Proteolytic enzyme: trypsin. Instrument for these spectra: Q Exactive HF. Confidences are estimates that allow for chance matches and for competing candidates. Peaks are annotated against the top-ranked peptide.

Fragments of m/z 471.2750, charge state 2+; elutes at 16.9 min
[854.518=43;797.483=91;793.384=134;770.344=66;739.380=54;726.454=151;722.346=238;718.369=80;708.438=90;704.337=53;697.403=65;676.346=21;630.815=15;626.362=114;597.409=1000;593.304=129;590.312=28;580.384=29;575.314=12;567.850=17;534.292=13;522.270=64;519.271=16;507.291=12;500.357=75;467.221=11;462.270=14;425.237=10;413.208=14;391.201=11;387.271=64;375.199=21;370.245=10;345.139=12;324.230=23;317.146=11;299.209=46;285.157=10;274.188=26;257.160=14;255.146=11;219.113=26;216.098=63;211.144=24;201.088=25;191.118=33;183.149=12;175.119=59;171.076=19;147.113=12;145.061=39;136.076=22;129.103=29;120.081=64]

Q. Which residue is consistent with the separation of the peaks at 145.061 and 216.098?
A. The peaks are 71.037 apart, matching alanine (A) with residue mass 71.037.

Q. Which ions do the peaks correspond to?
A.
  145.061 b2
  175.119 y1
  183.149 PL-CO internal
  201.088 AE internal
  211.144 PL internal
  216.098 b3
  257.160 y2-NH3
  274.188 y2
  299.209 y5^2+
  317.146 a4
  324.230 PLI internal
  345.139 b4
  370.245 y3-NH3
  387.271 y3
  462.270 p-H2O^2+
  500.357 y4
  580.384 y5-NH3
  597.409 y5
  708.438 y6-H2O
  726.454 y6
  797.483 y7
  854.518 y8

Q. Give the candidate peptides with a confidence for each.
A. SGAEPLIVR
Confidence in the match: very high
Other possibilities: none

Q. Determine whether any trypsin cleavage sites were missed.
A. None were missed.

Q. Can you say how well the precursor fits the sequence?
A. Error +1.3 ppm vs. calculated m/z 471.2744.

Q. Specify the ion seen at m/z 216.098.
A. The peak at m/z 216.098 is b3: the first 3 residues (SGA), charge 1+.